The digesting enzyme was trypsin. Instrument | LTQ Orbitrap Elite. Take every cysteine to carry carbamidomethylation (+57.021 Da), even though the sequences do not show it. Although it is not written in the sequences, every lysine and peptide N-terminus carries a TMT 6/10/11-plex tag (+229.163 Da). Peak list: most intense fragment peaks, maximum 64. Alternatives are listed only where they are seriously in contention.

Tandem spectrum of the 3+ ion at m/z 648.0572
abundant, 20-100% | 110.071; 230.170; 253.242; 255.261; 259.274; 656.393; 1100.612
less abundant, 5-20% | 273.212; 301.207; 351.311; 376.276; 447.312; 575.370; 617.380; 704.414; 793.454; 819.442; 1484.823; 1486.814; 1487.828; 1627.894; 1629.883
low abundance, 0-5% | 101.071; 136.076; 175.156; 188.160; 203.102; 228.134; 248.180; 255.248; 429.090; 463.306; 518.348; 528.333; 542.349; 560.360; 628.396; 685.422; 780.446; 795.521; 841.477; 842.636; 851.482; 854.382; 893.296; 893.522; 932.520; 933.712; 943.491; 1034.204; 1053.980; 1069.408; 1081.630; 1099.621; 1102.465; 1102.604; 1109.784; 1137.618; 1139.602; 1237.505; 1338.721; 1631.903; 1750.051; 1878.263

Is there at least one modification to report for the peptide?
No, none to report.

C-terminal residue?
Lysine, written K.

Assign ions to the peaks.
  230.170 tag ion
  1100.612 y9
  301.207 b1
  575.370 y4
  704.414 y5
  819.442 y6
  376.276 y1
  273.212 a1
  447.312 y2
  932.520 y7
  518.348 y3

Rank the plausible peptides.
APSKPALDEGAAK
How sure: secure
Next best: n/a

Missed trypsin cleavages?
Missed sites: 0.

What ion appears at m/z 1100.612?
m/z 1100.612 is labelled y9, which refers to the last 9 residues (PALDEGAAK), charge 1+.

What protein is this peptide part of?
Retinol dehydrogenase 12 (MGAL_10B054566, A0A8B6HEY7), residues 263 to 275 (shared; other genes: 1).